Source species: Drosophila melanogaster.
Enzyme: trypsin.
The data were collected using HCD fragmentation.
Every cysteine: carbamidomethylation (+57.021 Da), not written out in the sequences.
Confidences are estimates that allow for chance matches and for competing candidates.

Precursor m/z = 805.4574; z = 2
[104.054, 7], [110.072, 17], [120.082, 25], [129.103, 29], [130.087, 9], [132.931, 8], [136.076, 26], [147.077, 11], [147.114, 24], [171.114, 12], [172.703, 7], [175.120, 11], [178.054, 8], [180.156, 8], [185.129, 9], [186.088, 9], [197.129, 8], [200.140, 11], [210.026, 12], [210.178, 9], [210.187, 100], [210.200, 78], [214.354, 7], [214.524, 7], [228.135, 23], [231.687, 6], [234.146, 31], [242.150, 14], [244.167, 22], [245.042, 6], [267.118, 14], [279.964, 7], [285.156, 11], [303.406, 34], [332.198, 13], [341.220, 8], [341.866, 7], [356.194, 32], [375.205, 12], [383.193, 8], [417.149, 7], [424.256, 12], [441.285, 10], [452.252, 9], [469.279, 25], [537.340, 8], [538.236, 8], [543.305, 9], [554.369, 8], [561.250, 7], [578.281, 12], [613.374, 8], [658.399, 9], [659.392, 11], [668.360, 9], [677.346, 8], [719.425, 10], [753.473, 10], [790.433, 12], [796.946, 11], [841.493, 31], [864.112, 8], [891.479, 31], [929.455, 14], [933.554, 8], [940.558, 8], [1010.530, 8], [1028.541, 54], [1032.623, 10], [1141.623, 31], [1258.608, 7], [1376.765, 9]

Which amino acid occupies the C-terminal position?
Lysine, i.e. K.

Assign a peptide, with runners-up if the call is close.
1. AGINILHTLVQSESK (90%)

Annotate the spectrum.
- 110.072: immonium H
- 129.103: y1-H2O
- 130.087: y1-NH3
- 147.114: y1
- 234.146: y2
- 242.150: b3
- 285.156: GIN internal
- 341.220: INI internal
- 356.194: b4
- 441.285: a5
- 452.252: b5-NH3
- 469.279: b5
- 561.250: y5-NH3
- 578.281: y5
- 677.346: y6
- 719.425: b7
- 790.433: y7
- 796.946: p-NH3++
- 891.479: y8
- 933.554: b9
- 1010.530: y9-H2O
- 1028.541: y9
- 1032.623: b10
- 1141.623: y10
- 1376.765: b13